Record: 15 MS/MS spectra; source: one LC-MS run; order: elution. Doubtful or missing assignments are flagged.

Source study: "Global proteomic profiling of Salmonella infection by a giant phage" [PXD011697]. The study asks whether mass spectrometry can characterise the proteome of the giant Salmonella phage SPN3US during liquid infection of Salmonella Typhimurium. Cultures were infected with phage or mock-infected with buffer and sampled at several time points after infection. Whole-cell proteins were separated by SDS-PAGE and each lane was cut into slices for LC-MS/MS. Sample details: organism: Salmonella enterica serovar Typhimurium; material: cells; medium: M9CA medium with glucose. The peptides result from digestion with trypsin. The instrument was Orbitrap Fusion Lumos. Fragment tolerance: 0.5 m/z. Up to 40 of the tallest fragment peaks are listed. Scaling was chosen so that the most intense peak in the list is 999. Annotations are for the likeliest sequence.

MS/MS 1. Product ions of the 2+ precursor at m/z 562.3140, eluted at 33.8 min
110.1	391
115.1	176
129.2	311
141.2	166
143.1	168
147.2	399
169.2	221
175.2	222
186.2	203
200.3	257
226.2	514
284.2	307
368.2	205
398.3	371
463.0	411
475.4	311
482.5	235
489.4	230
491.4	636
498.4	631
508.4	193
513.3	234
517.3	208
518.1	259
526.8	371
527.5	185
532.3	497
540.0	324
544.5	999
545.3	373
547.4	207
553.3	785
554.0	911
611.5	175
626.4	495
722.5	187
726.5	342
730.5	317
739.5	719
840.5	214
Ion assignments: none
Leading candidate: unassigned
Neutral mass: 1122.613 Da

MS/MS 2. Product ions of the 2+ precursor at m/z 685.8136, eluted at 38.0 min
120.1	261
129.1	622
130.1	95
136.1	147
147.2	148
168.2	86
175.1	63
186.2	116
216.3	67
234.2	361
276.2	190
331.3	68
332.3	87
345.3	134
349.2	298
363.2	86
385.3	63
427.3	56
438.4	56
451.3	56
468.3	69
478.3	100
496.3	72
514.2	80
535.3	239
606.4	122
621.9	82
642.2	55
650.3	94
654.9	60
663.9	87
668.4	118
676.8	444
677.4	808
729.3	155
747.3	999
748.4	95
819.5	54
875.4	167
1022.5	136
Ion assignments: 147.2 = y1 +K, 234.2 = y2 +S, 363.2 = y3 +E, 535.3 = y5 +GD, 650.3 = y6 +N[+0.9840], 747.3 = y7 +P, 875.4 = y8 +K, 1022.5 = y9 +F, 621.9 = y11^2+ +GY, 186.2 = b2 +QG, 349.2 = b3 +Y, 496.3 = b4 +F, 129.1 = y1-18, 216.3 = y2-18, 345.3 = y3-18, 729.3 = y7-18, 168.2 = b2-18, 331.3 = b3-18, 332.3 = b3-17, 606.4 = b5-18, 819.5 = b7-17, 468.3 = a4, 478.3 = y4 or b4-18, 676.8 = precursor-18^2+, 120.1 = imm. F, 136.1 = imm. Y, 748.4 = y7 M+1
Leading candidate: QGYFKPN[+0.9840]GDESK [secure]
Mods: deamidation on N7 | Formula: C60H87N15O22 | Calculated mass: 1369.6150 Da | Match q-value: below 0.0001 | Neutral mass: 1369.613 Da | Order not shown by the fragments: G8-D9

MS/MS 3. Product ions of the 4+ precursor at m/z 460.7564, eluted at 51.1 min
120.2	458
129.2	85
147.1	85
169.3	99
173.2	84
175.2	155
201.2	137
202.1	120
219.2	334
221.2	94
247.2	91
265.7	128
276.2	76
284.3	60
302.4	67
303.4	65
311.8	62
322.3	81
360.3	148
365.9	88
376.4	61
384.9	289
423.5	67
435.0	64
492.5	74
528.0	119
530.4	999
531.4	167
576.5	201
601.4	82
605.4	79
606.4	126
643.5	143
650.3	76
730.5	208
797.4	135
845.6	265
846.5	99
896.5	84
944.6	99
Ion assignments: 175.2 = y1 +R, 360.3 = y2 +K[+57.0215], 530.4 = y4 +AV, 265.7 = y4^2+, 643.5 = y5 +I, 322.3 = y5^2+, 730.5 = y6 +S, 365.9 = y6^2+, 845.6 = y7 +D, 423.5 = y7^2+, 944.6 = y8 +V, 247.2 = b2 +VF, 797.4 = b7, 896.5 = b8 +V, 605.4 = y11-18^2+, 219.2 = a2, 120.2 = imm. F, 531.4 = y4 M+1, 846.5 = y7 M+1
Leading candidate: VFQTHSPVVDSIAVK[+57.0215]R [favoured]
Neutral mass: 1838.996 Da

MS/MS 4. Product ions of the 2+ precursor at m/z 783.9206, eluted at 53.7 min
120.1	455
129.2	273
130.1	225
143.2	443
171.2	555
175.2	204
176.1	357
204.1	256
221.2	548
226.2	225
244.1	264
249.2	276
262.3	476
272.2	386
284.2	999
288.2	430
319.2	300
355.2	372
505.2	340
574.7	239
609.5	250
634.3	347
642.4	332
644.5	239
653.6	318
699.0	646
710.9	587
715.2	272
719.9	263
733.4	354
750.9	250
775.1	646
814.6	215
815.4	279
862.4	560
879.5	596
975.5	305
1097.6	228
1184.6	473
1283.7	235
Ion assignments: 262.3 = y2 +DK, 1097.6 = y10, 1184.6 = y11 +S, 1283.7 = y12 +V, 642.4 = y12^2+, 699.0 = y13^2+ +L, 171.2 = b2 +AV, 284.2 = b3 +L, 653.6 = b13^2+, 710.9 = b14^2+ +D, 129.2 = y1-18, 244.1 = y2-18, 143.2 = a2, 775.1 = precursor-18^2+
Leading candidate: AVLVSSGVEAEKLDK, carrying a sodium ion in place of a proton (+21.982 Da) at an undetermined site [uncertain]
Neutral mass: 1565.827 Da

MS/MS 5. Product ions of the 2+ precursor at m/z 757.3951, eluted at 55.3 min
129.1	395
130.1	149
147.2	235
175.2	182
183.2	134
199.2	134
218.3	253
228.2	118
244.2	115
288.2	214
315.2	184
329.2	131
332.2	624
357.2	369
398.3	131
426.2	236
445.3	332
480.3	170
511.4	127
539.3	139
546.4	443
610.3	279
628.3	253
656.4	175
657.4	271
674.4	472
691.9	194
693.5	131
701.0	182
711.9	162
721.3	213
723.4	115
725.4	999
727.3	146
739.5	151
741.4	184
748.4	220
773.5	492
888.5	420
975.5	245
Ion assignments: 147.2 = y1 +K, 218.3 = y2 +A, 332.2 = y3 +N, 445.3 = y4 +L, 546.4 = y5 +T, 674.4 = y6 +Q, 773.5 = y7 +V, 888.5 = y8 +D, 975.5 = y9 +S, 701.0 = y13^2+, 357.2 = b3 +IDQ, 539.3 = b5 +LS[-18.0106], 741.4 = b7 +SD, 129.1 = y1-18, 315.2 = y3-17, 656.4 = y6-18, 657.4 = y6-17, 723.4 = b7-18, 329.2 = a3, 511.4 = a5, 748.4 = precursor-18^2+
Leading candidate: IDQLS[-18.0106]SDVQTLNAK [favoured]; else IDQLSS[-18.0106]DVQTLNAK [outside chance]
Positional isomers that this scan does not fully resolve.
Neutral mass: 1512.776 Da

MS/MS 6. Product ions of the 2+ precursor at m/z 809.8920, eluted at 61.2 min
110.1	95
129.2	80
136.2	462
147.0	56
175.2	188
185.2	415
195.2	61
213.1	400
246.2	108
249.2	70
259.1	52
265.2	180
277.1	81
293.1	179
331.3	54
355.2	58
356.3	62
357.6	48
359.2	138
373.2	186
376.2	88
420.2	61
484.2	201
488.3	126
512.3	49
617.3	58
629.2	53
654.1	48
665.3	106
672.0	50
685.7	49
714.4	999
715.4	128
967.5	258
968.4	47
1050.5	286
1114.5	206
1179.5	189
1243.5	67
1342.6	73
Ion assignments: 175.2 = y1 +R, 246.2 = y2 +A, 359.2 = y3 +L, 488.3 = y4 +E, 617.3 = y5 +E, 714.4 = y6 +P, 967.5 = y9 +D[-18.0106]GV, 484.2 = y9^2+, 1114.5 = y10 +M[+15.9949], 1243.5 = y11 +E, 213.1 = b2 +VL, 376.2 = b3 +Y, 195.2 = b2-18, 185.2 = a2, 136.2 = imm. Y, 715.4 = y6 M+1, 968.4 = y9 M+1
Leading candidate: VLYEM[+15.9949]D[-18.0106]GVPEELAR [probable]
Mods: oxidation on M5 and dehydration on D6 | Formula: C71H111N17O24S | Calculated mass: 1617.7709 Da | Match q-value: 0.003 | Neutral mass: 1617.769 Da | Order not shown by the fragments: V1-L2, D6-V8

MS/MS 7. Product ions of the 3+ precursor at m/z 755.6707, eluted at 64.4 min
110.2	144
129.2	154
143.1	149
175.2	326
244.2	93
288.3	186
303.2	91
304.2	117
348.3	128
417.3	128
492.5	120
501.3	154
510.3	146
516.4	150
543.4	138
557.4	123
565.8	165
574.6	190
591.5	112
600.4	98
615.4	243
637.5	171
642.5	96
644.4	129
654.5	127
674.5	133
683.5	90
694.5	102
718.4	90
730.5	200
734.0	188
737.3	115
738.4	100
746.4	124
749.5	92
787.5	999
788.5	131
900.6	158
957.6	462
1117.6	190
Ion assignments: 175.2 = y1 +R, 288.3 = y2 +I, 417.3 = y3 +E, 516.4 = y4 +V, 615.4 = y5 +V, 730.5 = y6 +D, 787.5 = y7 +G, 900.6 = y8 +I, 957.6 = y9 +G, 1117.6 = y10 +C[+57.0215], 510.3 = b8^2+, 574.6 = b9^2+ +E, 683.5 = b11^2+ +C[+57.0215]G, 644.4 = b5-18, 565.8 = b9-18^2+, 674.5 = b11-18^2+, 110.2 = imm. H, 788.5 = y7 M+1
Leading candidate: [+26.0157]-M[+15.9949]HVHDENNEC[+57.0215]GIGDVVEIR [outside chance]
Neutral mass: 2263.990 Da

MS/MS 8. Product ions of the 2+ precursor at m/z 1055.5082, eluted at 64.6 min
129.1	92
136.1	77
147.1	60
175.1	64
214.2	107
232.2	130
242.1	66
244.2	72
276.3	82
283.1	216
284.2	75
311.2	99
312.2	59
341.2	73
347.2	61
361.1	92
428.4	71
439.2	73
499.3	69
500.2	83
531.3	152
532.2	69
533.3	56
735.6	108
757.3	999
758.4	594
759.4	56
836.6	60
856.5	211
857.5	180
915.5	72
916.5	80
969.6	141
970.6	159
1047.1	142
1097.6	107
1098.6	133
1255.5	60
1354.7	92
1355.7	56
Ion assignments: 175.1 = y1 +R, 232.2 = y2 +G, 361.1 = y3 +E, 531.3 = y5 +GI, 757.3 = y7 +PE, 856.5 = y8 +V, 969.6 = y9 +L, 1097.6 = y10 +K, 1354.7 = y13 +AAD, 735.6 = y14^2+ +N[+0.9840], 836.6 = y16^2+ +SD, 311.2 = b2 +YF, 439.2 = b3 +Q, 214.2 = y2-18, 283.1 = a2, 532.2 = y5 M+1, 758.4 = y7 M+1, 1355.7 = y13 M+1
Leading candidate: YFQSDN[+0.9840]AADKLVPEGIEGR [favoured]
Neutral mass: 2109.002 Da

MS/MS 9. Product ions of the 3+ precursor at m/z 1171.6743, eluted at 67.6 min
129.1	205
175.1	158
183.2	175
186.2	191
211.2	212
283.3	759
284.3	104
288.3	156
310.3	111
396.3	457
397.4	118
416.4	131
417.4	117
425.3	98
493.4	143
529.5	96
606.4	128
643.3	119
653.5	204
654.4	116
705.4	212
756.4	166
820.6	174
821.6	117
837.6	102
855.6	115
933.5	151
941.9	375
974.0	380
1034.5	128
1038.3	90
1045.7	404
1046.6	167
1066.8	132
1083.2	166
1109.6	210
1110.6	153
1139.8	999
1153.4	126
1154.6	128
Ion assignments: 183.2 = y3^2+ +AFK, 493.4 = y4 +Q, 606.4 = y5 +L, 129.1 = y1-18 or b2^2+
Leading candidate: QQLNIAEDATVLLYAGRISPDKGILLLLQAFK at M+1 [outside chance]; else QTGKPLPPVVIADDGKAPQAVPYSALLTGVLLKR [outside chance]
The evidence is split between these peptides.
Neutral mass: 3512.001 Da (M+1 peak)

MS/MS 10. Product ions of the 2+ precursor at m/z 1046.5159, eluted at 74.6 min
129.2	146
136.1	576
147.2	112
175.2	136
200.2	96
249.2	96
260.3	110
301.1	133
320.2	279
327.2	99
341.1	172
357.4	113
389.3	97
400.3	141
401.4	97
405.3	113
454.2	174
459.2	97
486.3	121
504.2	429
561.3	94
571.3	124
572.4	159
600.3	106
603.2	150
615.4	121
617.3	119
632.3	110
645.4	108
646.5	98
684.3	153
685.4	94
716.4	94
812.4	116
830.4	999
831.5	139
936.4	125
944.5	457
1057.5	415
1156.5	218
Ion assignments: 147.2 = y1 +K, 260.3 = y2 +L, 389.3 = y3 +E, 504.2 = y4 +D, 632.3 = y5 +Q, 830.4 = y7 +PT, 944.5 = y8 +N, 1057.5 = y9 +L, 1156.5 = y10 +V, 320.2 = b3 +VGY, 645.4 = b6 +IN[-17.0265]D, 936.4 = b8 +QY, 486.3 = y4-18, 615.4 = y5-17, 716.4 = y6-17, 812.4 = y7-18, 405.3 = a4, 617.3 = a6, 129.2 = a2 or y1-18, 136.1 = imm. Y, 831.5 = y7 M+1
Leading candidate: VGYIN[-17.0265]DQYVLNPTQDELK [uncertain]; else VGYINDQ[-17.0265]YVLNPTQDELK [outside chance]
Positional isomers that this scan does not fully resolve.
Neutral mass: 2091.017 Da

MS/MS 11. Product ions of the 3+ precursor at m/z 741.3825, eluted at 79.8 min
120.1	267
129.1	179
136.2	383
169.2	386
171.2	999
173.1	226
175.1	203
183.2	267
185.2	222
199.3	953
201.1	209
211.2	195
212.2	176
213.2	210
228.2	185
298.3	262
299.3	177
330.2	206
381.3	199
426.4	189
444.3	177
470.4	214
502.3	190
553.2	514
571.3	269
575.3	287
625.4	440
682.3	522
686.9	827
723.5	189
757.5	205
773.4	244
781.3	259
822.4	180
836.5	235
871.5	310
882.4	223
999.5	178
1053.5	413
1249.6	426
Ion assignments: 183.2 = y2^2+ +W[+31.9898]K, 553.2 = y4 +ST, 682.3 = y5 +E, 781.3 = y6 +V, 882.4 = y7 +T, 1053.5 = y9 +GN, 1249.6 = y11 +PV, 625.4 = y11^2+, 199.3 = b2 +VV, 298.3 = b3 +V, 773.4 = b8, 129.1 = y1-18, 381.3 = b4-18, 171.2 = a2
Leading candidate: VVVTGLGM[+15.9949]LSPVGNTVESTW[+31.9898]K [probable]
Mods: oxidation on M8 and dioxidation on W20 | Formula: C97H160N24O33S | Calculated mass: 2221.1300 Da | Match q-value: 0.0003 | Neutral mass: 2221.126 Da | Order not shown by the fragments: T4-M8, L9-S10, P11-V12, G13-N14, S18-T19, W20-K21

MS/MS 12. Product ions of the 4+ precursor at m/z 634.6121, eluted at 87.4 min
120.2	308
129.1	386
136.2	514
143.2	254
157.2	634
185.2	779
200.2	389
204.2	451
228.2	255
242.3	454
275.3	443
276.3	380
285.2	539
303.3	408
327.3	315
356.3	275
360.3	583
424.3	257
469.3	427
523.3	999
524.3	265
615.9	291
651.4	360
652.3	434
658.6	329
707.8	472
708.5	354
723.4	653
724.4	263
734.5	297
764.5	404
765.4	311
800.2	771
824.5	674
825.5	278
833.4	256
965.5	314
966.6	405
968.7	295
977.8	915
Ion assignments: 204.2 = y2 +GK, 303.3 = y3 +V, 360.3 = y4 +G, 523.3 = y5 +Y, 723.4 = y7 +SI, 824.5 = y8 +T, 977.8 = y18^2+, 652.3 = y18^3+, 185.2 = b2 +IA, 242.3 = b3 +G, 469.3 = b5 +IN, 658.6 = b12^2+, 707.8 = b13^2+ +V, 764.5 = b14^2+ +I, 800.2 = b15^2+ +A, 129.1 = y1-18, 285.2 = y3-18, 968.7 = y18-18^2+, 157.2 = a2, 136.2 = imm. Y, 524.3 = y5 M+1, 724.4 = y7 M+1, 825.5 = y8 M+1
Leading candidate: IAGINIPDQK[+57.0215]HAVIALTSIYGVGK [uncertain]; else IAGINIPDQKH[+57.0215]AVIALTSIYGVGK [outside chance]
Positional isomers that this scan does not fully resolve.
Neutral mass: 2534.419 Da

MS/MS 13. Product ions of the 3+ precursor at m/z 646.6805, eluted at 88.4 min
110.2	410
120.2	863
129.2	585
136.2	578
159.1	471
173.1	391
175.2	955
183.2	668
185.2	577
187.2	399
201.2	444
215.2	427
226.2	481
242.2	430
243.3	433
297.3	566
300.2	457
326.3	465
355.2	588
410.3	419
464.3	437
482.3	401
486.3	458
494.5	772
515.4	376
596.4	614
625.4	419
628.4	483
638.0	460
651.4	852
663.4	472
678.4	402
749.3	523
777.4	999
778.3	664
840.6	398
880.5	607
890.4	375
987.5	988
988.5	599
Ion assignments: 175.2 = y1 +R, 663.4 = y5, 777.4 = y6 +N, 890.4 = y7 +L, 987.5 = y8 +P, 494.5 = y8^2+, 242.2 = b2 +QL, 355.2 = b3 +L, 651.4 = b6 +PQA, 638.0 = b12^2+, 159.1 = imm. W, 988.5 = y8 M+1
Leading candidate: QLLPQAIADPLNSQSWR at M+1 [secure]
Mods: none | Formula: C86H137N25O26 | Calculated mass: 1936.0167 Da | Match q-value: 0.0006 | Neutral mass: 1937.020 Da (M+1 peak) | Order not shown by the fragments: Q1-L2, P4-A6, I7-D9, S13-W16

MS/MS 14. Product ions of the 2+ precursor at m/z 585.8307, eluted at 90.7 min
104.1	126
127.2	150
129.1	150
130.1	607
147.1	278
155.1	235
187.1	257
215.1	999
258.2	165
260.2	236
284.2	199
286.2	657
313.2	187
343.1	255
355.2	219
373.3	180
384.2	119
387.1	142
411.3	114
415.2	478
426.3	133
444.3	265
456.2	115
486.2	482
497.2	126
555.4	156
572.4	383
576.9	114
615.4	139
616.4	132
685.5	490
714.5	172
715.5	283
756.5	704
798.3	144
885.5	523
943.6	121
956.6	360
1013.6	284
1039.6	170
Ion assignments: 147.1 = y1 +K, 260.2 = y2 +L, 373.3 = y3 +L, 444.3 = y4 +A, 572.4 = y5 +Q, 685.5 = y6 +I, 756.5 = y7 +A, 885.5 = y8 +E, 956.6 = y9 +A, 1013.6 = y10 +G, 215.1 = b2 +[+26.0157]-MG, 286.2 = b3 +A, 415.2 = b4 +E, 486.2 = b5 +A, 798.3 = b8 +IQA, 129.1 = y1-18, 355.2 = y3-18, 426.3 = y4-18, 555.4 = y5-17, 130.1 = a1, 187.1 = a2, 258.2 = a3, 387.1 = a4, 576.9 = precursor-18^2+, 104.1 = imm. M
Leading candidate: [+26.0157]-MGAEAIQALLK [probable]
Mods: an acetaldehyde adduct on the N-terminus | Calculated mass: 1169.6478 Da | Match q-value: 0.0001 | Neutral mass: 1169.647 Da | Order not shown by the fragments: none

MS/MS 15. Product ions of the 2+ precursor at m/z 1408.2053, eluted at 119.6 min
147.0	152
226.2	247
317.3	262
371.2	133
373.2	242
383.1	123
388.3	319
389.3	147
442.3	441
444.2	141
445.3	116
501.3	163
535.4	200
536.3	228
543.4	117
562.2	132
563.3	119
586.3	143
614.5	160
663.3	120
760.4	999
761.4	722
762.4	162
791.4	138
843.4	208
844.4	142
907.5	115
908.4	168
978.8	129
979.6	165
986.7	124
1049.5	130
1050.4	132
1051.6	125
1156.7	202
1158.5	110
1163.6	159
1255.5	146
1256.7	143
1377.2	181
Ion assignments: 147.0 = y1 +K, 317.3 = y3 +GI, 388.3 = y4 +A, 535.4 = y5 +F, 760.4 = y7 +PQ, 907.5 = y8 +M[+15.9949], 1049.5 = y10 +AA, 562.2 = b4, 791.4 = b6 +TQ, 1156.7 = b9 +LDH, 1255.5 = b10 +V, 371.2 = y4-17, 663.3 = b5 or y6, 1256.7 = b10 M+1
Leading candidate: EVDW[+31.9898]TQLDHVIDAVIAAM[+15.9949]PQFAGIK [probable]
Mods: dioxidation on W4 and oxidation on M18 | Formula: C126H195N31O40S | Calculated mass: 2814.3898 Da | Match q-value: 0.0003 | Neutral mass: 2814.396 Da | Order not shown by the fragments: E1-W4, T5-Q6, L7-H9, I11-I15, P19-Q20, G23-I24